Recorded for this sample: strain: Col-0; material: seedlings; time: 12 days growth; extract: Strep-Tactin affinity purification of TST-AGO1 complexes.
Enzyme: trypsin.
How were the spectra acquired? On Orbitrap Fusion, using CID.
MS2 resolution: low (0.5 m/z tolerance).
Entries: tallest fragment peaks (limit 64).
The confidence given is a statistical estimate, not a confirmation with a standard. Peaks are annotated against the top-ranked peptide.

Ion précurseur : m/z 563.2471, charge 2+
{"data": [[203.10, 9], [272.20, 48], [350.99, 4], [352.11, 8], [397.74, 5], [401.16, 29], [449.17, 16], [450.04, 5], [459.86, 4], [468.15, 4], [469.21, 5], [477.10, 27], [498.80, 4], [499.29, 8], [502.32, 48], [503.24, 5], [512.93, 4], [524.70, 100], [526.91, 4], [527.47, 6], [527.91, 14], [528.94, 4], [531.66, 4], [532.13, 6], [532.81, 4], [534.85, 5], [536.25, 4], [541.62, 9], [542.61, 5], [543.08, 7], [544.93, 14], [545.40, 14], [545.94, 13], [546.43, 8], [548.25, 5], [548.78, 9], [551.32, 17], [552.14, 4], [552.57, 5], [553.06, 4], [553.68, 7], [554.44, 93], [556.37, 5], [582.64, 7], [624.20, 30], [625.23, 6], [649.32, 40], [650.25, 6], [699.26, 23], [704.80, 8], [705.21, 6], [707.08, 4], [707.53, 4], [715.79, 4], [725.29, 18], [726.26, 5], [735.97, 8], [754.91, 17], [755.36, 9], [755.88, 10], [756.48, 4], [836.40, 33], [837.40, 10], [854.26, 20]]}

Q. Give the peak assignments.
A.
272.20 → y2
401.16 → y3
449.17 → a4
477.10 → b4
502.32 → y4
503.24 → y4 iso1
554.44 → precursor-H2O 2+
624.20 → b5
625.23 → b5 iso1
649.32 → y5
650.25 → y5 iso1
725.29 → b6
726.26 → b6 iso1
854.26 → b7

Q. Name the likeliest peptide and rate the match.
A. [Gln->pyro-Glu]-QSDYFTEPR
Reliability: confident